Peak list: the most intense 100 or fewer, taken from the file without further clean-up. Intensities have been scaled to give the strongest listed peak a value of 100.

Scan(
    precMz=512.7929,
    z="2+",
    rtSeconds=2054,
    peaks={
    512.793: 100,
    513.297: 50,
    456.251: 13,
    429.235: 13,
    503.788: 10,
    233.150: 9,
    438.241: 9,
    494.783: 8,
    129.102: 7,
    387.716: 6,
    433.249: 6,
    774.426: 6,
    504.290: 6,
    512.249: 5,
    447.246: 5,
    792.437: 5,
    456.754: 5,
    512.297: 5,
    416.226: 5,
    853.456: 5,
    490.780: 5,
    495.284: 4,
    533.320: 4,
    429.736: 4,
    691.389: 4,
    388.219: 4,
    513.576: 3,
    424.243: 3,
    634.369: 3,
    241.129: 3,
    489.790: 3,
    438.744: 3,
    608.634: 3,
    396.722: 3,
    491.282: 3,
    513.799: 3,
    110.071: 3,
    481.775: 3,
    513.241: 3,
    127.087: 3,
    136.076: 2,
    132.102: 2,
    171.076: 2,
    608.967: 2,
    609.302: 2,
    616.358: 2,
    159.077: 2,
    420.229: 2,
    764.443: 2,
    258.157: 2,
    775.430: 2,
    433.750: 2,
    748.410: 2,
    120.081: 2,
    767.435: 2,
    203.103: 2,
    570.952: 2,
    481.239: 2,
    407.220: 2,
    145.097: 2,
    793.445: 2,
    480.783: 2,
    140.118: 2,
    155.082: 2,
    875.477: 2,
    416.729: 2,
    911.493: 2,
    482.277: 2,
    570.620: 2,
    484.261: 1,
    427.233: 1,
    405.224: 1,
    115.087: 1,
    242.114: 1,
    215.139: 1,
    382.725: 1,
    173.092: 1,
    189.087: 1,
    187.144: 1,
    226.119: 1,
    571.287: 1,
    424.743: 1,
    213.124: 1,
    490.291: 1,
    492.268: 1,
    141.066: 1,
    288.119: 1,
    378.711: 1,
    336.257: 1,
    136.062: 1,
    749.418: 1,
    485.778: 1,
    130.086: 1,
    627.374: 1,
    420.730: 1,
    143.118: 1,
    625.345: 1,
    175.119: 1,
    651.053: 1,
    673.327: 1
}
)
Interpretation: TRFKTGTTL
Estimated confidence: secure, 99%
Mods: none; Formula: C45H77N13O14; Mass error: -0.0 ppm; Explained intensity: 58%; Bond coverage: 7 of 8; Protein: C4b-binding protein alpha chain (C4BPA, P04003); Location: 69-77; Organism: Homo sapiens
Ions assigned: immonium F = 120.081; y1 = 132.102; y2-H2O = 215.139; y2 = 233.150; b2-NH3 = 241.129; b2 = 258.157; b7-H2O^2+ = 387.716; int KTGT = 388.219; b7^2+ = 396.722; b3 = 405.224; b8-H2O^2+ = 438.241; b8-H2O^2+ 13C = 438.744; b8^2+ = 447.246; y5 = 492.268; prec-H2O^2+ = 503.788; prec-H2O^2+ 13C = 504.290; prec^2+ = 512.793; prec^2+ 13C = 513.297; prec^2+ 13C2 = 513.799; b4 = 533.320; b5-H2O = 616.358; b5 = 634.369; b6 = 691.389; a7 = 764.443; y7 = 767.435; b7-H2O = 774.426; b7-H2O 13C = 775.430; b7 = 792.437; b7 13C = 793.445; b8-H2O = 875.477

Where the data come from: Organism of origin: Homo sapiens. No protease was used to prepare these peptides. Setup: Orbitrap Fusion Lumos, HCD.